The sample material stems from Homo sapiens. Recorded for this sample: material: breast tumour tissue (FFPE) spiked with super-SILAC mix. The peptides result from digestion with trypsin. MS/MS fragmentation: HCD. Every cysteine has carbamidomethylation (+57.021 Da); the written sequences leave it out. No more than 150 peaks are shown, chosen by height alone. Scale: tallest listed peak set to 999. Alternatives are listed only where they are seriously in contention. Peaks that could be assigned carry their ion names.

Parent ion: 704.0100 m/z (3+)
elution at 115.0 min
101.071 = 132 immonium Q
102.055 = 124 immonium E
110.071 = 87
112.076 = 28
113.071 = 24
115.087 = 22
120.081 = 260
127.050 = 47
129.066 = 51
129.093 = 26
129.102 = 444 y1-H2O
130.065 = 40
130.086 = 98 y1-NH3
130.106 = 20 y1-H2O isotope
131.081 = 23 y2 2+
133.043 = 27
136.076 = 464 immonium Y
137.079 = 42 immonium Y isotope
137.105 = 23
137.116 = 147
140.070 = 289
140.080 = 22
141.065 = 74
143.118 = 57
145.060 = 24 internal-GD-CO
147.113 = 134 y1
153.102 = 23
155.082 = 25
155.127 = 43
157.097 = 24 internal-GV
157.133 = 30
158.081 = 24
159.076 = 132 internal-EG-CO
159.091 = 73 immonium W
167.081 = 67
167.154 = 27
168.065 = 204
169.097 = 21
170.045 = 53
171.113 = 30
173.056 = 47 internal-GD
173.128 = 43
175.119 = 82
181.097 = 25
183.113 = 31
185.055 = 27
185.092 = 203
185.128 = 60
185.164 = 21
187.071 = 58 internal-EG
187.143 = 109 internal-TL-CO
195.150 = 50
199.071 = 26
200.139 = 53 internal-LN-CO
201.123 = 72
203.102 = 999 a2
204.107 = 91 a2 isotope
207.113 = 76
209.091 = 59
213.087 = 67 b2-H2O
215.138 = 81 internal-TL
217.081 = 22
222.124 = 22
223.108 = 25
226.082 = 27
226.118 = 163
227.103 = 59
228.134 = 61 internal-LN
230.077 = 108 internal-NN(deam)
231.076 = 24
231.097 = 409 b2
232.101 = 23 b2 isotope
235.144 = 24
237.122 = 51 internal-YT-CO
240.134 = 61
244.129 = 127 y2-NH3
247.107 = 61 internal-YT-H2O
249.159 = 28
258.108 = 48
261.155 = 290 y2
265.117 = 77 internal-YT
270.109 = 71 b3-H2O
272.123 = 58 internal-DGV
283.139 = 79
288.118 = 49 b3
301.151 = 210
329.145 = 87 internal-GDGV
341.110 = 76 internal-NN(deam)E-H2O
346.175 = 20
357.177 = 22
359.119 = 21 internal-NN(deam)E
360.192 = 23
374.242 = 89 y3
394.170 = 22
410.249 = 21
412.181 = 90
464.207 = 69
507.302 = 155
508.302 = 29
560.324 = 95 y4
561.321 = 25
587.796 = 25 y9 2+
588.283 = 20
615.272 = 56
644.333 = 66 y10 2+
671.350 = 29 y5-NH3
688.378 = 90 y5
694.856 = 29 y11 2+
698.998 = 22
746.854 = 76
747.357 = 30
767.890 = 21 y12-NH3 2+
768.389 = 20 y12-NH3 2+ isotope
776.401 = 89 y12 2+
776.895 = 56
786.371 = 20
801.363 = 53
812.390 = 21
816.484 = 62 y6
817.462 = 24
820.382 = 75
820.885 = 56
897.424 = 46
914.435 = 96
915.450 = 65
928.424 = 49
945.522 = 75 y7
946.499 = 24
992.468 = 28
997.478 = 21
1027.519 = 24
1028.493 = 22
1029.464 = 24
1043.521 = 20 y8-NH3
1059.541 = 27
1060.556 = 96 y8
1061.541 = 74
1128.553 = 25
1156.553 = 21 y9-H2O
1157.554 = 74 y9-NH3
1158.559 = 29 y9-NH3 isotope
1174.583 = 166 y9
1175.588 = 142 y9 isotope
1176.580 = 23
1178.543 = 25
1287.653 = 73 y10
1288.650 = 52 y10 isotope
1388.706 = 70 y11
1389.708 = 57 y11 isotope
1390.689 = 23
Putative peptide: TEGDGVYTLNN(deam)EKQWINK
Conf.: 0.75
Runners-up: TEGDGVYTLN(deam)NEKQWINK, probability 0.20
Too few site-determining ions to place the modification firmly.
Protein's organism: Homo sapiens
Observed mass: 2109.008 Da